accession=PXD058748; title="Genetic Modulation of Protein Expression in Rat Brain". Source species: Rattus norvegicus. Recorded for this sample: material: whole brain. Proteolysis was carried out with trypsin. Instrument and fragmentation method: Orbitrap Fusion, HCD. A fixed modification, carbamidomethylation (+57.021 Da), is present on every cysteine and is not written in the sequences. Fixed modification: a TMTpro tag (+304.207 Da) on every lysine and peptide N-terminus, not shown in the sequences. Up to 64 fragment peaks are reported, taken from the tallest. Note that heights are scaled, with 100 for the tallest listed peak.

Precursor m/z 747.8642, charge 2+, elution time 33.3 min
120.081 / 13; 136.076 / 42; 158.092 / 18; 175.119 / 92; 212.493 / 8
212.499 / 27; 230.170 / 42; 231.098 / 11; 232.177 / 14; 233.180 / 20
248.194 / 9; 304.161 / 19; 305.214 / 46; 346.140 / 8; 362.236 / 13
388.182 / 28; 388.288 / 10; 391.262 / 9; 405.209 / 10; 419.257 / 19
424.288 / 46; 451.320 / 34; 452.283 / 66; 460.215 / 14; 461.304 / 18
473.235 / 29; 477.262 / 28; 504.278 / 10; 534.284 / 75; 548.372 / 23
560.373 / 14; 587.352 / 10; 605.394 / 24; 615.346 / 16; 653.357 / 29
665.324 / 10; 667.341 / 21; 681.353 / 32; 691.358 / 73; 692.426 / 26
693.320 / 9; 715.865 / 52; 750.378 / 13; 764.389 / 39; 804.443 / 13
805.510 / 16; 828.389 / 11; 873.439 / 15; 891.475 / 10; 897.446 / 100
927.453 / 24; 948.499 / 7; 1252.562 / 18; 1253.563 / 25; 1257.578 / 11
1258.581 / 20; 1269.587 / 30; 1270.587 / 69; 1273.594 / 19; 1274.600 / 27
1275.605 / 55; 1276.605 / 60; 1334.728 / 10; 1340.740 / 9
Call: NDFM[Oxidation]YVTER, 0.99
PTMs: oxidation on M4 | Chemical formula: C59[13C]7H100N14[15N]2O21S | Error: -0.4 ppm | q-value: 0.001 | Order not fixed by the main ion series: none
Assigned peaks:
Imm-F: 120.08
Imm-Y: 136.08
y1-NH3+: 158.09
y1+: 175.12
y2+: 304.16
tag ion: 305.21
y3-NH3+: 388.18
a1+: 391.26
y3+: 405.21
b1+: 419.26
y4+: 504.28
b2+: 534.28
a3+: 653.36
y5+: 667.34
b3+: 681.35
p-CH4SO++: 715.87
y6-CH4SO+: 750.38
b4-CH4SO+: 764.39
b4+: 828.39
y7-CH4SO+: 897.45
b5-CH4SO+: 927.45